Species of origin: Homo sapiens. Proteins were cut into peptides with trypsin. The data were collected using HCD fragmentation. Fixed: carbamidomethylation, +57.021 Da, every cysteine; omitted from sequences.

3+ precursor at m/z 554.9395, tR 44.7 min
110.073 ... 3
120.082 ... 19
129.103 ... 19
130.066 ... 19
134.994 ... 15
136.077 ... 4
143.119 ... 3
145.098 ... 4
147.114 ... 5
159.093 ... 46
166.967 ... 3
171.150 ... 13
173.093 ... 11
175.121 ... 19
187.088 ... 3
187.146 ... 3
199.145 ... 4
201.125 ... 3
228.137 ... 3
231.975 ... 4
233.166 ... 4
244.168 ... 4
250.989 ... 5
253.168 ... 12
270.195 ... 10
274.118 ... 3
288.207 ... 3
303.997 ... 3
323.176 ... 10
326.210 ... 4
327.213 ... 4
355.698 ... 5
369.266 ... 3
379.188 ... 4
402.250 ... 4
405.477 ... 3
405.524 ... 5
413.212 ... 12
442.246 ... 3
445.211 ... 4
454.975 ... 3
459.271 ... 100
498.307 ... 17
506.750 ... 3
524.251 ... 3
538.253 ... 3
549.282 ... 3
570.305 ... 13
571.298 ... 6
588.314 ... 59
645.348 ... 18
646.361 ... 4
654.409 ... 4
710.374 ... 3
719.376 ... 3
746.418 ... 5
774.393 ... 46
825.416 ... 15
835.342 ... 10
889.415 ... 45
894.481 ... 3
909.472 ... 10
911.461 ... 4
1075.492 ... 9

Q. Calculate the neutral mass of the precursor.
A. Take the m/z, subtract 1.00728, multiply what remains by 3, and you get 1661.797 Da.

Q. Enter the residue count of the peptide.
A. 13 amino acid residues.

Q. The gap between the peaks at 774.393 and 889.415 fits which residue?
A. Between the peaks lies a gap of 115.022, matching aspartate (D), for which the residue mass is 115.027.

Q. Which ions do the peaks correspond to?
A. 175.121 = y1; 288.207 = y2; 402.250 = y3; 459.271 = y4; 588.314 = y5; 270.195 = b2; 369.266 = b3; 498.307 = b4; 645.348 = b5; 323.176 = b5²⁺; 774.393 = b6; 889.415 = b7; 445.211 = b7²⁺; 1075.492 = b8; 538.253 = b8²⁺; 442.246 = y4-NH3; 570.305 = y5-H2O; 253.168 = b2-NH3; 379.188 = b6-NH3²⁺; 825.416 = b7-CH4SO; 228.137 = NL internal; 159.093 = imm. W

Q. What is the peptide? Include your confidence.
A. LRVEM[Oxidation]EDWEGNLR
Estimated confidence: almost certain

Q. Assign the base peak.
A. m/z 459.271 corresponds to y4, i.e. the last 4 residues (GNLR), charge 1+.

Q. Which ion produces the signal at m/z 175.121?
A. The peak at m/z 175.121 comes from y1, that is, the last residue (R), charge 1+.

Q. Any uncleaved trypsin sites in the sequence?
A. Uncut after R2; total 1.

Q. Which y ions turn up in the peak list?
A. y1, y2, y3, y4 and y5.